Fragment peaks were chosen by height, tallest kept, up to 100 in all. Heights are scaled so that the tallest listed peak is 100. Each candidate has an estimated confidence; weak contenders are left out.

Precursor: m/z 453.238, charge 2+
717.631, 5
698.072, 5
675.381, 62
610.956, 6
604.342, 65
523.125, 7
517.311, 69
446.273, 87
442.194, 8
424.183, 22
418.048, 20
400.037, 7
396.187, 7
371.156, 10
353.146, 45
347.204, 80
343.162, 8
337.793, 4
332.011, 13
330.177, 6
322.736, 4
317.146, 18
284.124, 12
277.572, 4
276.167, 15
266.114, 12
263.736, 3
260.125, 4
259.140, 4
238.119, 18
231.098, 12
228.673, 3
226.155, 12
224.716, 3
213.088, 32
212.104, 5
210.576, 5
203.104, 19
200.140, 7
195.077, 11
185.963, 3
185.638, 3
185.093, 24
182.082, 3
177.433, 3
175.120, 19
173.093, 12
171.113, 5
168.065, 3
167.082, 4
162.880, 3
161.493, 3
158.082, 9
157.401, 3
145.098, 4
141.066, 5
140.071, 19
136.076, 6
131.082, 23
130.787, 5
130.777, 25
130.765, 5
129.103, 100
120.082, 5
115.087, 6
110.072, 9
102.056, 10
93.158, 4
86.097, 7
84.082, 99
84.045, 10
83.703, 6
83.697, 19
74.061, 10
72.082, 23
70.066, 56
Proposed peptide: ETASAVATR [confident, 99%]
Mods: none | Elemental formula: C36H64N12O15 | Explained intensity: 45% | Backbone bonds with an ion: 7 of 8 | Source protein: Nuclear receptor coactivator 7 (NCOA7, Q8NI08) | Protein positions: 29-37 | Species: Homo sapiens | Precursor neutral mass: 904.461 Da | Order not shown by the fragments: E1-T2
Ion assignments: 175.12 (y1 +R) | 276.17 (y2 +T) | 347.20 (y3 +A) | 446.27 (y4 +V) | 517.31 (y5 +A) | 604.34 (y6 +S) | 675.38 (y7 +A) | 231.10 (b2 +ET) | 259.14 (y2-NH3) | 330.18 (y3-NH3) | 213.09 (b2-H2O) | 284.12 (b3-H2O) | 371.16 (b4-H2O) | 442.19 (b5-H2O) | 102.06 (a1) | 203.10 (a2) | 145.10 (int. TA-CO) | 171.11 (int. AV) | 173.09 (int. TA) | 260.13 (int. TAS) | 72.08 (imm. V) | 74.06 (imm. T) | 84.05 (imm. E-H2O)

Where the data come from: In terms of species, the sample is from Homo sapiens. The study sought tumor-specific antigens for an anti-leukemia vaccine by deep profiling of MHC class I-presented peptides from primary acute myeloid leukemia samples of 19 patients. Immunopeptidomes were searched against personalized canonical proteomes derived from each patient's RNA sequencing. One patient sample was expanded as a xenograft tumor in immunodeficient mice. Recorded for this sample: material: leukemic blasts; clinical group: acute myeloid leukemia; extract: MHC class I peptides. The workflow contained no protease digestion step. Mass spectrometer used: Q Exactive HF.